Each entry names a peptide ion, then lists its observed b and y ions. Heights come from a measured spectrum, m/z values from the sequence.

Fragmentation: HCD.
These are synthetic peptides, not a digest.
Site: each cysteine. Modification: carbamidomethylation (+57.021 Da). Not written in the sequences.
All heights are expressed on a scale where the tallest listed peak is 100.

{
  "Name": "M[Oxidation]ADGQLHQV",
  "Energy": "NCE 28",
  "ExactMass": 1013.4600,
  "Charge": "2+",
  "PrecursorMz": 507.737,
  "peak_mz": [118.0863,219.0798,246.1448,334.1067,383.2037,385.1685,391.1282,449.1978,496.2878,519.1868,624.3464,632.2708,681.3679,769.3298,796.3948,867.4319],
  "height": [9,62,28,26,52,5,5,15,28,5,5,9,60,16,100,35],
  "ann": ["y(1)","b(2)","y(2)","b(3)","y(3)","b(7)++","b(4)","b(8)++","y(4)","b(5)","y(5)","b(6)","y(6)","b(7)","y(7)","y(8)"]
}

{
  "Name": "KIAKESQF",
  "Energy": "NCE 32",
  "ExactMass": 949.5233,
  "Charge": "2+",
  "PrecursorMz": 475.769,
  "peak_mz": [166.0863,242.1863,294.1448,313.2234,393.2294,638.3144,709.3515,785.4516,822.4356],
  "height": [51,9,6,26,8,19,100,21,57],
  "ann": ["y(1)","b(2)","y(2)","b(3)","b(7)++","y(5)","y(6)","b(7)","y(7)"]
}

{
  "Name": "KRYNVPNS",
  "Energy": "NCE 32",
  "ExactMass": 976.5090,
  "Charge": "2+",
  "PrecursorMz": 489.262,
  "peak_mz": [106.0499,220.0928,317.1456,331.1927,379.7190,436.7405,562.3096,661.3780,872.4737],
  "height": [3,12,64,14,15,18,30,100,7],
  "ann": ["y(1)","y(2)","y(3)","b(5)++","b(6)++","b(7)++","b(4)","b(5)","b(7)"]
}